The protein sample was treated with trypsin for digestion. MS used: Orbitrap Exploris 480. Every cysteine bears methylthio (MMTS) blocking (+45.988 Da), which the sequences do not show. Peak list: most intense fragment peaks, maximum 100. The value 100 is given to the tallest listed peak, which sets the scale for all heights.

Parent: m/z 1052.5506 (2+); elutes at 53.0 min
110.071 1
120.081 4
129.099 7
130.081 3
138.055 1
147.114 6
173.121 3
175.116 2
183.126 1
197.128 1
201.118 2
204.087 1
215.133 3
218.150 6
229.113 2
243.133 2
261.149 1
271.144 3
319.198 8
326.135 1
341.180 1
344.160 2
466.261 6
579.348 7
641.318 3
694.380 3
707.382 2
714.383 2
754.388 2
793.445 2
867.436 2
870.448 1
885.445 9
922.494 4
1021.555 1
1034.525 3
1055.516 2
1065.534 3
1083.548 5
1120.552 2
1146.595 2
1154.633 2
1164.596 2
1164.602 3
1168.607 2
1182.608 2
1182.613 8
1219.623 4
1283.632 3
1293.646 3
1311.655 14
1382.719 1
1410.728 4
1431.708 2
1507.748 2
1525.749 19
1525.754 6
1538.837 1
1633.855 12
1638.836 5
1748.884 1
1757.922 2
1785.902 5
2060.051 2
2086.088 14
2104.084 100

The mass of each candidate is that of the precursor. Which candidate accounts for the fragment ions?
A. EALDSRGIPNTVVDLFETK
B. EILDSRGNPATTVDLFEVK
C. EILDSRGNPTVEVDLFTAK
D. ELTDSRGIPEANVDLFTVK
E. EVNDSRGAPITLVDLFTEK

The answer is C, EILDSRGNPTVEVDLFTAK. Matched b and y ions stand at 1 for A, 6 for B, 21 for C, 3 for D and 1 for E.

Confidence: 0.99
Annotation:
precursor+ 2104.084
b14+ 1525.749
b12+ 1311.655
y15+ 1633.855
b8+ 885.445
y3+ 319.198
b11+ 1182.613
y5+ 579.348
y1+ 147.114
y2+ 218.150
y4+ 466.261
b15+ 1638.836
b16+ 1785.902
b10+ 1083.548
Imm-F 120.081
b13+ 1410.728
y8+ 922.494
b11-H2O+ 1164.602
y6+ 694.380
PTVEVD internal 641.318
b12-H2O+ 1293.646
b10-H2O+ 1065.534
b2+ 243.133
b14-H2O+ 1507.748
y7+ 793.445
b8-H2O+ 867.436
b6+ 714.383
y9+ 1021.555
y16+ 1748.884